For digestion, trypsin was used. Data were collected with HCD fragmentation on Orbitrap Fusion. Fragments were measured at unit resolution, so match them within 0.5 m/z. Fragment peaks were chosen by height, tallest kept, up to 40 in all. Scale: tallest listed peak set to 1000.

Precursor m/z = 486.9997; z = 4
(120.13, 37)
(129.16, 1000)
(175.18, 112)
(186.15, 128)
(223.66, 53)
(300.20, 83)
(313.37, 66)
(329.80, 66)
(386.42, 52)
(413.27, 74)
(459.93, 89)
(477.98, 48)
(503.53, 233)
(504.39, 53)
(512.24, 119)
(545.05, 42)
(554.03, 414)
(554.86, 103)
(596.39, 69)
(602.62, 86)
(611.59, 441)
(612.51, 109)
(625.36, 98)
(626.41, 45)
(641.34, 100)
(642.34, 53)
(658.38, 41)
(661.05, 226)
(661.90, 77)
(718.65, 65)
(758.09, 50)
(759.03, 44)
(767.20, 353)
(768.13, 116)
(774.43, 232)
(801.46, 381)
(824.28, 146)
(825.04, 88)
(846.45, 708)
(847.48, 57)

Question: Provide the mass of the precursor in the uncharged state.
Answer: 1943.970 Da, the result of (m/z minus 1.00728) times 4.

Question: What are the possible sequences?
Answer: LGKNPDVDTSFLPDRDR
Estimated probability: 99%

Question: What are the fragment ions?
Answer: Imm-F = 120.13 | y1 = 175.18 | y3²⁺ = 223.66 | b6²⁺ = 313.37 | y5²⁺ = 329.80 | y6²⁺ = 386.42 | b4 = 413.27 | y7²⁺ = 459.93 | y8²⁺ = 503.53 | y9²⁺ = 554.03 | y10²⁺ or y16³⁺ = 611.59 | b6 = 625.36 | b6 13C = 626.41 | y5-NH3 = 641.34 | y5-NH3 13C = 642.34 | y5 = 658.38 | y11²⁺ = 661.05 | y12²⁺ = 718.65 | y13²⁺ = 767.20 | y14²⁺ = 824.28